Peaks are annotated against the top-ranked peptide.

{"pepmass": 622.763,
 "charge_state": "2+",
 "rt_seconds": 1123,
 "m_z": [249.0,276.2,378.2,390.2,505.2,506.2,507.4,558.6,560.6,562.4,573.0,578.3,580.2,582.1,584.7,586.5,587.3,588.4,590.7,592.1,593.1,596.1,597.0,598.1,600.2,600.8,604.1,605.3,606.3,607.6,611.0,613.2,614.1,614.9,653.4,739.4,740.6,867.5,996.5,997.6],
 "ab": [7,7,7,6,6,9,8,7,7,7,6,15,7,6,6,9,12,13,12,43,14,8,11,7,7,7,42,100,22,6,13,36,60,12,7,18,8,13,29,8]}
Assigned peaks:
276.2  y2 +TR
390.2  y3 +N
505.2  y4 +D
739.4  y6 +FS
867.5  y7 +Q
996.5  y8 +E
249.0  b2 +TM[Oxidation]
378.2  b3 +E
506.2  b4 +Q
653.4  b5 +F
614.1  p-H2O^2+
740.6  y6 isotope
997.6  y8 isotope
Peptide: TM[Oxidation]EQFSDNTR
Chance of being right: 99%
Calculated mass: 1243.5139 Da; Intensity explained: 29%; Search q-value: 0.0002; Protein match: Replication factor C small subunit (rfcS, A0A558FSZ8)

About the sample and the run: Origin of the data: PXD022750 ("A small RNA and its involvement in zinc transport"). The sample originates from Haloferax volcanii. Experimental condition: strain: H66; genotype: wild type; material: cells; extract: cytosolic fraction; medium: Hv-Ca medium with uracil; time: exponential phase (OD650 0.6-0.74). The enzyme used for digestion was trypsin. Instrument used: LTQ Orbitrap Velos. Fragmentation used: CID. Fragment tolerance: 0.5 m/z.